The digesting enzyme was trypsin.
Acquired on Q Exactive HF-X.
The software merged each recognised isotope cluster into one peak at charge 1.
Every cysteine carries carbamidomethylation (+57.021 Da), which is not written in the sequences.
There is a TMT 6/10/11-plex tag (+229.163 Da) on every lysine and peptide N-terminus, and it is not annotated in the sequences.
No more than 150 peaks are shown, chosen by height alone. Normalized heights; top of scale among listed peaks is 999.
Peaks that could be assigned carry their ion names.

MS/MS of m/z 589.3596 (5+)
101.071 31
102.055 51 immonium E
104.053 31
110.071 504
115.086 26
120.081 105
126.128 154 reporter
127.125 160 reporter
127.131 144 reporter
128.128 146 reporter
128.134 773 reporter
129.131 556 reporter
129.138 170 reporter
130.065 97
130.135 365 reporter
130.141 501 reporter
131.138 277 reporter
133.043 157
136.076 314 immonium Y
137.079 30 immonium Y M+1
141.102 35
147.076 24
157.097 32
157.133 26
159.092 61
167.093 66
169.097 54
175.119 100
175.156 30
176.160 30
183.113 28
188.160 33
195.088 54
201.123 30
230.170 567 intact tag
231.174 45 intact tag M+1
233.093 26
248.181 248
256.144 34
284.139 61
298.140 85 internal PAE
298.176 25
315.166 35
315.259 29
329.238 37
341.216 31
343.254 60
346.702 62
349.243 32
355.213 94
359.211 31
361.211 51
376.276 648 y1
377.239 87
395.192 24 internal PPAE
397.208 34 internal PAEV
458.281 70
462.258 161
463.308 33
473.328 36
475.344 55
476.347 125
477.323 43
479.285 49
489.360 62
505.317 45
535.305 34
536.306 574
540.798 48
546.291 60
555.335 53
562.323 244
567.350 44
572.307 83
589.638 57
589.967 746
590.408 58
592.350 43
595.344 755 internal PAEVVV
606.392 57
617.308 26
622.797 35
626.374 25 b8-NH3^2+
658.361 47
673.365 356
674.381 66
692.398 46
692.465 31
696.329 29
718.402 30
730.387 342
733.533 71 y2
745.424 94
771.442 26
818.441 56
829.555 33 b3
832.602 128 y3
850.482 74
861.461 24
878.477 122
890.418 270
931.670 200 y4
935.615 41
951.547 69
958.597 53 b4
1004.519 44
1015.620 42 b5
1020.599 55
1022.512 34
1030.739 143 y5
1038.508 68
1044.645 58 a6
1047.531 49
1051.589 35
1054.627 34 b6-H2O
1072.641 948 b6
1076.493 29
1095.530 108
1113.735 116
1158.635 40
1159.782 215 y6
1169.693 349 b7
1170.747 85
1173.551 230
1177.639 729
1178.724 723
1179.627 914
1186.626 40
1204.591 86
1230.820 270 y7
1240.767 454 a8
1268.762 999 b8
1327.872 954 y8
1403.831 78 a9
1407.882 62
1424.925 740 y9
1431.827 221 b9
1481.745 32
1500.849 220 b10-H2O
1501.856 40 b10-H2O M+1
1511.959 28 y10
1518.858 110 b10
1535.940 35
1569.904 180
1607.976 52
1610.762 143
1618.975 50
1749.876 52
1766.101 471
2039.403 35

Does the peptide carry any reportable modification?
The answer is no.

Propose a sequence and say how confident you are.
KLEEGGPVYSPPAEVVVKK
Match confidence: 90%
Close rivals: LKEEGGPVYSPPAEVVVKK 10%

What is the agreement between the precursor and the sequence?
The error is -1.6 ppm relative to the theoretical m/z of 589.3606.